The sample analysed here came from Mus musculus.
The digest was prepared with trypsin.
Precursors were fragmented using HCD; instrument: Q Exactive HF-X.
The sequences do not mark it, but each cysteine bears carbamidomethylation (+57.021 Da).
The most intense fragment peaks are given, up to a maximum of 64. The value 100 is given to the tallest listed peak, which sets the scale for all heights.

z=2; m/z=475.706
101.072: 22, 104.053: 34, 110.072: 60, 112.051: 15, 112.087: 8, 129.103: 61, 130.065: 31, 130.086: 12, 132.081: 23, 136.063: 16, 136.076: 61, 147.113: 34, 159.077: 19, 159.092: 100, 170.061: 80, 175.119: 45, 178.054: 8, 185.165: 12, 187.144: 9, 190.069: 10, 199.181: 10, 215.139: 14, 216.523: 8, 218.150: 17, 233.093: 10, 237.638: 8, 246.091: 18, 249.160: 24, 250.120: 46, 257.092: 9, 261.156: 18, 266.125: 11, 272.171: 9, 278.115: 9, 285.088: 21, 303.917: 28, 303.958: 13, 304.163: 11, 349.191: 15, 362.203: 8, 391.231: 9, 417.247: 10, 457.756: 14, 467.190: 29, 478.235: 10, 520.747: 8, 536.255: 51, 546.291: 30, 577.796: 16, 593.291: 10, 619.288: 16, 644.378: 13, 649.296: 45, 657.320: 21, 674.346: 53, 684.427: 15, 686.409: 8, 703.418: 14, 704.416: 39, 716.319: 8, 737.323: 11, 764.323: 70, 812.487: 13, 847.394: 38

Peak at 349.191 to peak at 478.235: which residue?
Taking the difference yields 129.044, in agreement with glutamate (E), residue mass 129.043.

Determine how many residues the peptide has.
Residue count: 8.

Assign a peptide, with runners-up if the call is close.
1. WDGNEMAK, secure

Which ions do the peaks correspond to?
104.053 -> immonium M, 129.103 -> y(1)-H2O, 130.086 -> y(1)-NH3, 147.113 -> y(1), 159.092 -> immonium W, 218.150 -> y(2), 349.191 -> y(3), 467.190 -> precursor-NH3++, 478.235 -> y(4), 649.296 -> y(6), 764.323 -> y(7)